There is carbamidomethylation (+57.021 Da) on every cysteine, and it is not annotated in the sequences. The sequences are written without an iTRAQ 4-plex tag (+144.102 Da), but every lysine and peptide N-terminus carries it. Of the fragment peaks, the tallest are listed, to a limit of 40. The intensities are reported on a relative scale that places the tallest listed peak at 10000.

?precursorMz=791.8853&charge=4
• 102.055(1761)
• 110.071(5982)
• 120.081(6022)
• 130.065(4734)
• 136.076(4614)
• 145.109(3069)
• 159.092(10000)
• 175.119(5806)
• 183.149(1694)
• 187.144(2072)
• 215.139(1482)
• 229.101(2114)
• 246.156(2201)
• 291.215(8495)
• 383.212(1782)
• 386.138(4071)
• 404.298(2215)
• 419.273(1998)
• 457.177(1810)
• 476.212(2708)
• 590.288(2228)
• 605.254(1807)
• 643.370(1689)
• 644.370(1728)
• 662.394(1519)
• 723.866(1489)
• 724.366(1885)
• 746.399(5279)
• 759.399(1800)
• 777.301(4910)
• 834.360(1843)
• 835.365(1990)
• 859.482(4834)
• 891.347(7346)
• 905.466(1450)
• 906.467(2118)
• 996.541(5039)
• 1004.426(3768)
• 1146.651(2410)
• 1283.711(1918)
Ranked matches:
1) ESDEGDNLWTLLSNPDTHHIGVCALAR | fairly confident, 90%
PTMs: only the fixed ones
Molecular formula: C132[13C]3H210N39[15N]O46S
Cleavages seen: 11 of 26
From protein: Maestro heat-like repeat-containing protein family member 2B (Mroh2b, Q7M6Y6)
Residues: 1220-1246
Protein's organism: Mus musculus
Neutral mass: 3163.512 Da
Residues whose order the peaks leave open: E1-D3, G5-D6, W9-N14, P15-H18, G21-L25
Matched peaks:
imm W 159.09
b7+ 891.35
imm H 110.07
y1+ 175.12
y7+ 746.40
y9+ 996.54
b6+ 777.30
y8+ 859.48
b8+ 1004.43
whole tag 145.11
b3+ 476.21
y2+ 246.16
internal TL-CO 187.14
y13++ 13C 724.37
b4+ 605.25
imm E 102.06
y13++ 723.87
internal TL 215.14

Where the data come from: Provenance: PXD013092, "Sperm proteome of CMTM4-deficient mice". Taxonomy: Mus musculus. Sample details: material: sperm; itraq mix: Cmtm4 knockout and wild type. The proteins underwent trypsin digestion. The mass spectrometer was Q Exactive.